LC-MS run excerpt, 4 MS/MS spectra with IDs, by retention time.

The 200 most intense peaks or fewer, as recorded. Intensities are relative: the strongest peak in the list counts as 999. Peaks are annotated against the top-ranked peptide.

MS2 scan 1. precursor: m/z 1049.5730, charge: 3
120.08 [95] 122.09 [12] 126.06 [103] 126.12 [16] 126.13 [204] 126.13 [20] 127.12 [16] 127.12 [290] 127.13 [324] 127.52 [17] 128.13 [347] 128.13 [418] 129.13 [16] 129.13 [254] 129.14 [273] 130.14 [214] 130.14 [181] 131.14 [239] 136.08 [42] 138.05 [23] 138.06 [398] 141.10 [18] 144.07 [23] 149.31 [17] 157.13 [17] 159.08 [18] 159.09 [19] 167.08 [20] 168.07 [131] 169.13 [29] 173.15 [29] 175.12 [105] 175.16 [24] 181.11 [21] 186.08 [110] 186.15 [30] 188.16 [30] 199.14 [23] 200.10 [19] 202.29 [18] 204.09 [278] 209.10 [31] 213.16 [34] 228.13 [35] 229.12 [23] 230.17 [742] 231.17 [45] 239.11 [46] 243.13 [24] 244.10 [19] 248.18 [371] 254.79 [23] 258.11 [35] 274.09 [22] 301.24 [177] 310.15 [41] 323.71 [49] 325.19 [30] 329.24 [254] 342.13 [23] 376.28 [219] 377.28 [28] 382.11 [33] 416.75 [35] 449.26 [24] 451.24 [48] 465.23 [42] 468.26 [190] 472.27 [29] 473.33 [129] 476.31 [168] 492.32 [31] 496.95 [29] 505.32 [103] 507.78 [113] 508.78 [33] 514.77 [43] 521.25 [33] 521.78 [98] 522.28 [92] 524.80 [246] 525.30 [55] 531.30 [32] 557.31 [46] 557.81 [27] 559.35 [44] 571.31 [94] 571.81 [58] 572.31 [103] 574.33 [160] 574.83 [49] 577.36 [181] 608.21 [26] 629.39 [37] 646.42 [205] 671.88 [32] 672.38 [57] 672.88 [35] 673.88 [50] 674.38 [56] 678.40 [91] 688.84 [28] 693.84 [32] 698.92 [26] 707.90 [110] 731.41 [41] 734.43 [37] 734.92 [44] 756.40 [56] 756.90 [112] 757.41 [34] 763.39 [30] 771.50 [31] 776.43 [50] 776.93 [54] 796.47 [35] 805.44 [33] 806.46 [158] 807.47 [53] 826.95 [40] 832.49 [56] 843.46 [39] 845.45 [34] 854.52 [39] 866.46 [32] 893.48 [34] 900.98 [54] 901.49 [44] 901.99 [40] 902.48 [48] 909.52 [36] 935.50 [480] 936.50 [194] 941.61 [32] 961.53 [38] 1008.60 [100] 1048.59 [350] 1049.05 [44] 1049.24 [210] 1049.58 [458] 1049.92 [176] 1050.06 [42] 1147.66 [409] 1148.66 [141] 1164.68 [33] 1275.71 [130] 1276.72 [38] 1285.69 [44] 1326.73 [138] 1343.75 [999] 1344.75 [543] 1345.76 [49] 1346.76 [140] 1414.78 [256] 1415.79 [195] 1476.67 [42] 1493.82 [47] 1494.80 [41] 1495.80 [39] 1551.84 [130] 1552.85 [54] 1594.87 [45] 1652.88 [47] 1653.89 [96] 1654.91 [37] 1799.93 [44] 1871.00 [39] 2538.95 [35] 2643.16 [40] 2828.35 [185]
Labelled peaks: 376.28 y1, 646.42 y4, 323.71 y4^2, 832.49 y6, 416.75 y6^2, 961.53 y7, 1343.75 y11, 672.38 y11^2, 1414.78 y12, 707.90 y12^2, 1551.84 y13, 776.43 y13^2, 1652.88 y14, 826.95 y14^2, 1871.00 y16, 329.24 b1, 476.31 b2, 577.36 b3, 678.40 b4, 806.46 b5, 935.50 b6, 1147.66 b8, 1275.71 b9, 1346.76 b10, 1493.82 b11, 1594.87 b12, 866.46 b13^2, 629.39 y4-NH3, 1326.73 y11-NH3, 559.35 b3-H2O, 893.48 b14-NH3^2, 301.24 a1, 1049.24 parent^3, 181.11 internal HA-CO, 200.10 internal QA, 209.10 internal HA, 213.16 internal LV, 228.13 internal VQ, 239.11 internal TH, 243.13 internal EL, 258.11 internal QE, 310.15 internal THA, 120.08 Imm-F, 230.17 intact tag, 126.12 reporter, 126.13 reporter, 126.13 reporter, 127.12 reporter, 127.12 reporter, 127.13 reporter, 128.13 reporter, 128.13 reporter, 129.13 reporter, 129.13 reporter, 129.14 reporter, 130.14 reporter, 130.14 reporter, 131.14 reporter, 231.17 intact tag+i, 377.28 y1+i, 672.88 y11^2+i, 776.93 y13^2+i, 936.50 b6+i, 1148.66 b8+i, 1276.72 b9+i, 1344.75 y11+i, 1345.76 y11+2i, 1415.79 y12+i, 1552.85 y13+i, 1653.89 y14+i, 1654.91 y14+2i
Best hit: [TMT6plex]-VFTTQELVQAFTHAPATLEADRGGK[TMT6plex] at M+1, probability 99%

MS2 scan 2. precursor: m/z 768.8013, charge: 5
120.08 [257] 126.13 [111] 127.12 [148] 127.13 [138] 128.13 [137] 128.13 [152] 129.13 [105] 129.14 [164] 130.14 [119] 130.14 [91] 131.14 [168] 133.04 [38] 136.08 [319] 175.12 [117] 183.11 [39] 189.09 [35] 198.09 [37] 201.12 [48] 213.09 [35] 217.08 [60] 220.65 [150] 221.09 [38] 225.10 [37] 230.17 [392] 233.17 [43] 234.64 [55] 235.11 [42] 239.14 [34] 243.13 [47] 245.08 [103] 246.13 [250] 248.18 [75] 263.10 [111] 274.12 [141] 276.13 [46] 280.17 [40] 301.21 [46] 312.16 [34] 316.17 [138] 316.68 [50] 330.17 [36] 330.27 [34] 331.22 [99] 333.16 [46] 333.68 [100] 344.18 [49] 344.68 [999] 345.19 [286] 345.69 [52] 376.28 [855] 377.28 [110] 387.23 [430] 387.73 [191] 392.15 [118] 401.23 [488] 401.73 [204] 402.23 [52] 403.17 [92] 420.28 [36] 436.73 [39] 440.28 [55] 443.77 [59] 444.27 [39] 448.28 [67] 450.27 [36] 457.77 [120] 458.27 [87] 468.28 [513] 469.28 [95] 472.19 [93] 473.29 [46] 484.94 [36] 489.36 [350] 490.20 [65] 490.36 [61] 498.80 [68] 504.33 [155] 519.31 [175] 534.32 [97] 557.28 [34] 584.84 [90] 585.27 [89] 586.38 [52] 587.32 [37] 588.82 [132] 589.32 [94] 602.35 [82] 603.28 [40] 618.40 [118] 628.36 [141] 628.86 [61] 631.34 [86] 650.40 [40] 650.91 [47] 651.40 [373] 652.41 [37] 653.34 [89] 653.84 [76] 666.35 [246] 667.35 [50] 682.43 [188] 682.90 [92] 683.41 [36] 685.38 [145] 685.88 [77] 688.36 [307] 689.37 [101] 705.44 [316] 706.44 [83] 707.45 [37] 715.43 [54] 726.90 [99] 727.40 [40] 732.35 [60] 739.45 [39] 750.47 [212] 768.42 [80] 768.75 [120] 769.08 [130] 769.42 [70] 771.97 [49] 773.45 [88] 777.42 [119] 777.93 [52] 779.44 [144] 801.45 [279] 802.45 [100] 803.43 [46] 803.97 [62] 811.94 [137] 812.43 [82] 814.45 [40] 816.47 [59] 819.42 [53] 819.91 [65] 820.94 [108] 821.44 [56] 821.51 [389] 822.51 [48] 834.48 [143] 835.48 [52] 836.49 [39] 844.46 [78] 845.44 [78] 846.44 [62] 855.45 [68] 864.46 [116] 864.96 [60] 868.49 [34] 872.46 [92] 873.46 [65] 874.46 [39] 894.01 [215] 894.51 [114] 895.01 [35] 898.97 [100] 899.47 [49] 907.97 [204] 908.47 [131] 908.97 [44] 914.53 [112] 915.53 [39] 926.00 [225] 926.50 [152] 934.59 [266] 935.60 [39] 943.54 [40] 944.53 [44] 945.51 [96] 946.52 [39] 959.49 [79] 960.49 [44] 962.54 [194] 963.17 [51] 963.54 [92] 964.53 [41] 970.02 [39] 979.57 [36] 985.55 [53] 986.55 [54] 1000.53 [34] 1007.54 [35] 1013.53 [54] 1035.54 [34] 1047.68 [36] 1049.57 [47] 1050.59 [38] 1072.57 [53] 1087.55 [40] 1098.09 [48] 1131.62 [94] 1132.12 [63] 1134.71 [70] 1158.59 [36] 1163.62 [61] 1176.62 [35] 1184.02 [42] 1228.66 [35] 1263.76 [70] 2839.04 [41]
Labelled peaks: 376.28 y1, 489.36 y2, 618.40 y3, 705.44 y4, 834.48 y5, 962.54 y6, 1049.57 y7, 811.94 y12^2, 845.44 y20^3, 331.22 b1, 468.28 b2, 234.64 b2^2, 631.34 b3, 316.17 b3^2, 688.36 b4, 344.68 b4^2, 801.45 b5, 401.23 b5^2, 914.53 b6, 457.77 b6^2, 1176.62 b8, 588.82 b8^2, 653.34 b9^2, 819.42 b12^2, 816.47 y5-H2O, 944.53 y6-H2O, 945.51 y6-NH3, 450.27 b2-H2O, 1035.54 b16-H2O^2, 440.28 a2, 773.45 a5, 960.49 parent^4, 183.11 internal LS-H2O, 189.09 internal ES-CO, 201.12 internal LS, 217.08 internal ES, 221.09 internal YG, 225.10 internal SH, 235.11 internal FD-CO, 243.13 internal LE, 245.08 internal DE, 263.10 internal FD, 276.13 internal FQ, 312.16 internal SEI-H2O, 330.17 internal SEI, 333.16 internal FQG, 392.15 internal FDE, 120.08 Imm-F, 136.08 Imm-Y, 230.17 intact tag, 126.13 reporter, 127.12 reporter, 127.13 reporter, 128.13 reporter, 128.13 reporter, 129.13 reporter, 129.14 reporter, 130.14 reporter, 130.14 reporter, 131.14 reporter, 316.68 b3^2+i, 345.19 b4^2+i, 345.69 b4^2+2i, 377.28 y1+i, 401.73 b5^2+i, 402.23 b5^2+2i, 458.27 b6^2+i, 469.28 b2+i, 490.36 y2+i, 589.32 b8^2+i, 653.84 b9^2+i, 689.37 b4+i, 706.44 y4+i, 707.45 y4+2i, 802.45 b5+i, 812.43 y12^2+i, 835.48 y5+i, 836.49 y5+2i, 915.53 b6+i, 946.52 y6-NH3+i, 963.54 y6+i
Best hit: [TMT6plex]-THYGLLFDEFQGLSHLEALEM[Oxidation]LSQESEIK[TMT6plex] at M+1, probability 98%

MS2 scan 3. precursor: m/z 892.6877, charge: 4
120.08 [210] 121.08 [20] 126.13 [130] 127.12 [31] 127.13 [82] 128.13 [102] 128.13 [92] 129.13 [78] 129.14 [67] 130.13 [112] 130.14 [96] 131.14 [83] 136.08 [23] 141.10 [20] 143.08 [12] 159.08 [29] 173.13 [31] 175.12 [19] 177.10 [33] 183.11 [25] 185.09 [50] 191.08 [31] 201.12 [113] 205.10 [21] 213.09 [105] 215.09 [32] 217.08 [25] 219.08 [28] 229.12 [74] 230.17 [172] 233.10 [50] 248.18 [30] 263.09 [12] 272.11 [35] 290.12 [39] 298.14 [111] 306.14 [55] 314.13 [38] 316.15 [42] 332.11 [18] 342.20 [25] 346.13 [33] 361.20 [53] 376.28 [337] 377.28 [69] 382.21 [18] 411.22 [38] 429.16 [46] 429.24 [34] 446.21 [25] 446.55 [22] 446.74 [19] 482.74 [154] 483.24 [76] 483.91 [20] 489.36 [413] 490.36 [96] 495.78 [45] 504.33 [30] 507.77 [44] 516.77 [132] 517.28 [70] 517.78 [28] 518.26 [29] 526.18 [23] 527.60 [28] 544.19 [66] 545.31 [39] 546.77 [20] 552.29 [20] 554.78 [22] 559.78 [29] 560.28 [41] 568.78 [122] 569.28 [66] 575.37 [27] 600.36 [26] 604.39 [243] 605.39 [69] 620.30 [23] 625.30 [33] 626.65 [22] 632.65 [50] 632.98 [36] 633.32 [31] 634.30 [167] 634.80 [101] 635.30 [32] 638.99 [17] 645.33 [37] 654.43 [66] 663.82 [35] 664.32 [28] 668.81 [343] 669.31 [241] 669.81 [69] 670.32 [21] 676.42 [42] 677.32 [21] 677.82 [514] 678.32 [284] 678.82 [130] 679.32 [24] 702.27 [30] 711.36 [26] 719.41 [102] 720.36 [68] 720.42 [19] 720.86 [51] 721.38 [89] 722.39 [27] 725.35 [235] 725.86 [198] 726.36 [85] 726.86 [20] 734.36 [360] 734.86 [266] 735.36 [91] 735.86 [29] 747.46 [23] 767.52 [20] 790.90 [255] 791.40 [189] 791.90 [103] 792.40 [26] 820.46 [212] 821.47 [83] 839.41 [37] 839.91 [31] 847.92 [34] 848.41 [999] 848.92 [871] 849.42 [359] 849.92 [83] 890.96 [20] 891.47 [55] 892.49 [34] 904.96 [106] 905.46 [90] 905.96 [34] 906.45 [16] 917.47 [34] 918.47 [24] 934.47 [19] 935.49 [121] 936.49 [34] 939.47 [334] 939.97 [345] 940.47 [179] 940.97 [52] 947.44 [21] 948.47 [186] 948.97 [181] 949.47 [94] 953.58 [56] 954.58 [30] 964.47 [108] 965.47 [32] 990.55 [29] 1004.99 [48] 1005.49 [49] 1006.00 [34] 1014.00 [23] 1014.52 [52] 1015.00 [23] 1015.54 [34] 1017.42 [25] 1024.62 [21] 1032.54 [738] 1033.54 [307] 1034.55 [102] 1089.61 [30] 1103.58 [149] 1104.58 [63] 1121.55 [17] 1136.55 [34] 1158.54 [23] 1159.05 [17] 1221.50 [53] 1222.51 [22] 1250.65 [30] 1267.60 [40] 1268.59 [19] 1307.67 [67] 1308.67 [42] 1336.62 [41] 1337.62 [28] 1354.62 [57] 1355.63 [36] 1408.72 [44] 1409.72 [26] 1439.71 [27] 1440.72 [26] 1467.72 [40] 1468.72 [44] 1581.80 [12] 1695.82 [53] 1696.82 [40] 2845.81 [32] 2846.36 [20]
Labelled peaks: 376.28 y1, 489.36 y2, 604.39 y3, 719.41 y4, 820.46 y5, 935.49 y6, 1032.54 y7, 516.77 y7^2, 1103.58 y8, 552.29 y8^2, 1250.65 y9, 1307.67 y10, 1408.72 y11, 721.38 b4, 361.20 b4^2, 964.47 b6, 482.74 b6^2, 518.26 b7^2, 1136.55 b8, 568.78 b8^2, 1267.60 b9, 634.30 b9^2, 1354.62 b10, 677.82 b10^2, 1467.72 b11, 734.36 b11^2, 790.90 b12^2, 1695.82 b13, 848.41 b13^2, 904.96 b14^2, 948.47 b15^2, 1014.00 b16^2, 1158.54 b19^2, 917.47 y6-H2O, 1014.52 y7-H2O, 507.77 y7-H2O^2, 645.33 y10-H2O^2, 947.44 b6-NH3, 559.78 b8-H2O^2, 625.30 b9-H2O^2, 1336.62 b10-H2O, 668.81 b10-H2O^2, 725.35 b11-H2O^2, 839.41 b13-H2O^2, 939.47 b15-H2O^2, 1004.99 b16-H2O^2, 1439.71 a11, 159.08 internal TG, 173.13 internal SI-CO, 177.10 internal GF-CO, 183.11 internal SI-H2O, 185.09 internal PD-CO, 191.08 internal MS-CO, 201.12 internal SI, 205.10 internal GF, 213.09 internal PD, 215.09 internal TM-H2O, 217.08 internal DT, 219.08 internal MS, 229.12 internal LD, 233.10 internal TM, 263.09 internal MM, 272.11 internal MTG-H2O, 290.12 internal MTG, 298.14 internal DIS-H2O, 306.14 internal TGF, 314.13 internal PDT, 316.15 internal DIS, 332.11 internal DTD, 342.20 internal ILD, 429.16 internal PDTD, 429.24 internal SILD, 544.19 internal PDTDD, 120.08 Imm-F, 136.08 Imm-Y, 230.17 intact tag, 126.13 reporter, 127.12 reporter, 127.13 reporter, 128.13 reporter, 128.13 reporter, 129.13 reporter, 129.14 reporter, 130.13 reporter, 130.14 reporter, 131.14 reporter, 121.08 Imm-F+i, 377.28 y1+i, 483.24 b6^2+i, 490.36 y2+i, 517.28 y7^2+i, 517.78 y7^2+2i, 560.28 b8-H2O^2+i, 569.28 b8^2+i, 605.39 y3+i, 634.80 b9^2+i, 635.30 b9^2+2i, 669.31 b10-H2O^2+i, 669.81 b10-H2O^2+2i, 670.32 b10-H2O^2+3i, 678.32 b10^2+i, 678.82 b10^2+2i, 679.32 b10^2+3i, 720.42 y4+i, 722.39 b4+i, 725.86 b11-H2O^2+i, 726.36 b11-H2O^2+2i, 726.86 b11-H2O^2+3i, 734.86 b11^2+i, 735.36 b11^2+2i, 735.86 b11^2+3i, 791.40 b12^2+i, 791.90 b12^2+2i, 792.40 b12^2+3i, 821.47 y5+i, 839.91 b13-H2O^2+i, 848.92 b13^2+i, 849.42 b13^2+2i, 849.92 b13^2+3i, 905.46 b14^2+i, 905.96 b14^2+2i, 906.45 b14^2+3i, 918.47 y6-H2O+i, 936.49 y6+i, 939.97 b15-H2O^2+i, 940.47 b15-H2O^2+2i, 940.97 b15-H2O^2+3i, 948.97 b15^2+i, 949.47 b15^2+2i, 965.47 b6+i, 1005.49 b16-H2O^2+i, 1006.00 b16-H2O^2+2i, 1033.54 y7+i, 1034.55 y7+2i, 1104.58 y8+i, 1159.05 b19^2+i, 1308.67 y10+i, 1337.62 b10-H2O+i, 1355.63 b10+i, 1409.72 y11+i, 1440.72 a11+i, 1468.72 b11+i, 1696.82 b13+i
Best hit: [TMT6plex]-YRGDQDATMSILDISMMTGFAPDTDDLK[TMT6plex] at M+2, probability 99%

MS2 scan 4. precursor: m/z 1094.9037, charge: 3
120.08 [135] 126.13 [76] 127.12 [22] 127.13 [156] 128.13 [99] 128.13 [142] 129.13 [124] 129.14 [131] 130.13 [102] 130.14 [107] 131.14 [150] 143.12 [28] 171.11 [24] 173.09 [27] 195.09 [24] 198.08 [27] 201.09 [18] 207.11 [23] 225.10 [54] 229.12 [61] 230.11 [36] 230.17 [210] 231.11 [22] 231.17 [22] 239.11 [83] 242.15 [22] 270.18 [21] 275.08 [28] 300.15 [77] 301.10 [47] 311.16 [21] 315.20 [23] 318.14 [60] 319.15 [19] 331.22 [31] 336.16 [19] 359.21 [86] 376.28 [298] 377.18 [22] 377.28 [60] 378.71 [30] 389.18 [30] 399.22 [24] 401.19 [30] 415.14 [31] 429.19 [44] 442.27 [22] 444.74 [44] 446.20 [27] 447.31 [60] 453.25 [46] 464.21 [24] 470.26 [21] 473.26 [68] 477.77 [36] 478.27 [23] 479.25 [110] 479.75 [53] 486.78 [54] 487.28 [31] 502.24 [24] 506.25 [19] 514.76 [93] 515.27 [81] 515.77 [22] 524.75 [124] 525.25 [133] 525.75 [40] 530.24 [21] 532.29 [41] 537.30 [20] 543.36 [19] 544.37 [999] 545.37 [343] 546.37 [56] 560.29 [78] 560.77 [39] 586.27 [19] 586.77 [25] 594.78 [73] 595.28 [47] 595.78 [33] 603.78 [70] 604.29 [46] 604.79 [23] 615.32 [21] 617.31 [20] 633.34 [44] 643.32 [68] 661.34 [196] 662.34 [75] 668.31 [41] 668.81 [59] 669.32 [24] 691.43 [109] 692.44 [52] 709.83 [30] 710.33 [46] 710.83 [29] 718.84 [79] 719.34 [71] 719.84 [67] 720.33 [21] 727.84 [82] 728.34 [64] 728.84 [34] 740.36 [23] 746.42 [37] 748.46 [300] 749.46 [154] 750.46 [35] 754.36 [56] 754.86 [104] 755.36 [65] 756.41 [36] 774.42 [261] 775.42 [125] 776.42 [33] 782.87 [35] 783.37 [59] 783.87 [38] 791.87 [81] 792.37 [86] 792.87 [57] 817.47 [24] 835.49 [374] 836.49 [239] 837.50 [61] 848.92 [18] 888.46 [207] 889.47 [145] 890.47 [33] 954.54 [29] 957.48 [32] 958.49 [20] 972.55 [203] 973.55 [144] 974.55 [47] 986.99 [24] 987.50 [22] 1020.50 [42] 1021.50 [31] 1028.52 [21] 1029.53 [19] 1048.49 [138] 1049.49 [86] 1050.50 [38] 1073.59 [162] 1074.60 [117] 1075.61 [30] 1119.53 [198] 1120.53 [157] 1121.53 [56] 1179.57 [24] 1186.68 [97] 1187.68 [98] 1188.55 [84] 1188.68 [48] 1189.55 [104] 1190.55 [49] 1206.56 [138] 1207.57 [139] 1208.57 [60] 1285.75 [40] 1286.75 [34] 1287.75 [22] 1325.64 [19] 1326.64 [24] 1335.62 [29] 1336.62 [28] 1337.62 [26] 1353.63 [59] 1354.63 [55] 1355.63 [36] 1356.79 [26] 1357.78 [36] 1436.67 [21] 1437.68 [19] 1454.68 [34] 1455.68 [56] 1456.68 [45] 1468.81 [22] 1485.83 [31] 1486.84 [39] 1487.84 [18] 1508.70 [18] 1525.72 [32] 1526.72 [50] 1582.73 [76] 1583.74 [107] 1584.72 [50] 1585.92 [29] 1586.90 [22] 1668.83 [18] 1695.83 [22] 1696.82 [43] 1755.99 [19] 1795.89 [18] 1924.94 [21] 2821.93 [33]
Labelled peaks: 376.28 y1, 447.31 y2, 544.37 y3, 691.43 y4, 748.46 y5, 835.49 y6, 972.55 y7, 486.78 y7^2, 1073.59 y8, 537.30 y8^2, 1186.68 y9, 1285.75 y10, 1356.79 y11, 1485.83 y12, 359.21 b1, 473.26 b2, 560.29 b3, 661.34 b4, 774.42 b5, 888.46 b6, 1048.49 b7, 1119.53 b8, 1206.56 b9, 1353.63 b10, 1454.68 b11, 1525.72 b12, 1582.73 b13, 1695.83 b14, 817.47 y6-H2O, 954.54 y7-H2O, 477.77 y7-H2O^2, 1468.81 y12-NH3, 643.32 b4-H2O, 756.41 b5-H2O, 1188.55 b9-H2O, 1335.62 b10-H2O, 1436.67 b11-H2O, 1508.70 b12-NH3, 331.22 a1, 532.29 a3, 633.34 a4, 746.42 a5, 1020.50 a7, 1325.64 a10, 143.12 internal GI-CO, 171.11 internal GI, 173.09 internal TA, 201.09 internal EA, 225.10 internal HS, 229.12 internal VE, 230.11 internal TAG, 239.11 internal TH, 242.15 internal AGI, 270.18 internal GIV, 275.08 internal NC[Carbamidomethyl], 300.15 internal VEA, 318.14 internal SFT-H2O, 336.16 internal SFT, 377.18 internal FTAG, 389.18 internal SGFP, 399.22 internal GIVE, 429.19 internal HSGF, 120.08 Imm-F, 230.17 intact tag, 126.13 reporter, 127.12 reporter, 127.13 reporter, 128.13 reporter, 128.13 reporter, 129.13 reporter, 129.14 reporter, 130.13 reporter, 130.14 reporter, 131.14 reporter, 231.17 intact tag+i, 319.15 internal SFT-H2O+i, 377.28 y1+i, 478.27 y7-H2O^2+i, 487.28 y7^2+i, 545.37 y3+i, 546.37 y3+2i, 662.34 b4+i, 692.44 y4+i, 749.46 y5+i, 750.46 y5+2i, 775.42 b5+i, 776.42 b5+2i, 836.49 y6+i, 837.50 y6+2i, 889.47 b6+i, 890.47 b6+2i, 973.55 y7+i, 974.55 y7+2i, 1021.50 a7+i, 1049.49 b7+i, 1050.50 b7+2i, 1074.60 y8+i, 1075.61 y8+2i, 1120.53 b8+i, 1121.53 b8+2i, 1187.68 y9+i, 1188.68 y9+2i, 1189.55 b9-H2O+i, 1190.55 b9-H2O+2i, 1207.57 b9+i, 1208.57 b9+2i, 1286.75 y10+i, 1287.75 y10+2i, 1326.64 a10+i, 1336.62 b10-H2O+i, 1337.62 b10-H2O+2i, 1354.63 b10+i, 1355.63 b10+2i, 1357.78 y11+i, 1437.68 b11-H2O+i, 1455.68 b11+i, 1456.68 b11+2i, 1486.84 y12+i, 1487.84 y12+2i, 1526.72 b12+i, 1583.74 b13+i, 1696.82 b14+i
Best hit: [TMT6plex]-ENSTLNC[Carbamidomethyl]ASFTAGIVEAVLTHSGFPAK[TMT6plex] at M+3, probability 90%

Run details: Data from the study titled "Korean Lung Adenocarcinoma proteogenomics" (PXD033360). The sample under study is from Homo sapiens. Sample details: material: lung tissue; clinical group: never-smoker lung adenocarcinoma without EGFR or ALK alteration; extract: tryptic peptides, high-pH reversed-phase fraction, global proteome; fraction: 18. For digestion, trypsin was used. MS instrument: Q Exactive | fragmentation: HCD.